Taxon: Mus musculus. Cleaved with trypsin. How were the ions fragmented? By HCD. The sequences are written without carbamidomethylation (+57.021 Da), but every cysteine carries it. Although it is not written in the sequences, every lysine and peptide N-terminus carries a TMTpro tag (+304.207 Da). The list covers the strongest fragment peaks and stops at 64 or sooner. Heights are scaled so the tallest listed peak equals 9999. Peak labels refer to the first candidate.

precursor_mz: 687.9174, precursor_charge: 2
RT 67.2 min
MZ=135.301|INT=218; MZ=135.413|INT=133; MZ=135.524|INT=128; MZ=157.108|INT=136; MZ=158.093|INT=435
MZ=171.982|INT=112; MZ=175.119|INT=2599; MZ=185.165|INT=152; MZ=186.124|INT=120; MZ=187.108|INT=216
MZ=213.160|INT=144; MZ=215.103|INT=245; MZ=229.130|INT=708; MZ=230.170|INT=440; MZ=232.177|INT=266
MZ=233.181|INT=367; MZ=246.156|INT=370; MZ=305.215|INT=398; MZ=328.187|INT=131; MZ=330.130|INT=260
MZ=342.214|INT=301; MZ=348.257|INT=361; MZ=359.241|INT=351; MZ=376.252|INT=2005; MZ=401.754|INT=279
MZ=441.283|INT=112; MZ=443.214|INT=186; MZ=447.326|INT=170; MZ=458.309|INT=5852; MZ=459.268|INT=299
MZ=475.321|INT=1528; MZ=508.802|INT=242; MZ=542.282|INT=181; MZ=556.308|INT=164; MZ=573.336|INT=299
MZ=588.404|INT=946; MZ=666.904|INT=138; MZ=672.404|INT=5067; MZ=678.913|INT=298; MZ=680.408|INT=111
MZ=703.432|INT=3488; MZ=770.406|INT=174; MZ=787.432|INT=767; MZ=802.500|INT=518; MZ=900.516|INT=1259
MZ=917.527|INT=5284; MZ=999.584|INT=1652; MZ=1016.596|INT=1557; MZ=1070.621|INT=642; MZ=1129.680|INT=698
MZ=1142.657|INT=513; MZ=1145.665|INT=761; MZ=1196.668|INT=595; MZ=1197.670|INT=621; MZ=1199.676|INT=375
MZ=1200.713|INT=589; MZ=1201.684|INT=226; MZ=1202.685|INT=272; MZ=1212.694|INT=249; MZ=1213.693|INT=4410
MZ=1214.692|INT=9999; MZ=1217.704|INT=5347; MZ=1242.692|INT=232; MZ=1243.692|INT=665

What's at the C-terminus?
Arginine [R].

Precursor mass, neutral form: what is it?
(m/z − 1.00728) × 2 = 1373.820 Da.

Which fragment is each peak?
175.12 y1 | 246.16 y2 | 359.24 y3 | 458.31 y4 | 573.34 y5 | 672.40 y6 | 787.43 y7 | 900.52 y8 | 999.58 y9 | 376.25 b1 | 475.32 b2 | 588.40 b3 | 703.43 b4 | 802.50 b5 | 917.53 b6 | 1016.60 b7 | 1129.68 b8 | 1200.71 b9 | 157.11 y1-H2O | 158.09 y1-NH3 | 229.13 y2-NH3 | 342.21 y3-NH3 | 441.28 y4-NH3 | 556.31 y5-NH3 | 770.41 y7-NH3 | 348.26 a1 | 447.33 a2 | 678.91 p-H2O^2 | 185.17 int(VI-CO) | 187.11 int(DV-CO) | 213.16 int(VI) | 215.10 int(DV) | 328.19 int(VID) | 330.13 int(DVD) | 443.21 int(IDVD) | 305.22 tag ion

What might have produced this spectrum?
AVIDVDVIAR, 99%

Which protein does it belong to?
Dephospho-CoA kinase domain-containing protein (Dcakd, Q8BHC4), residues 27 to 36.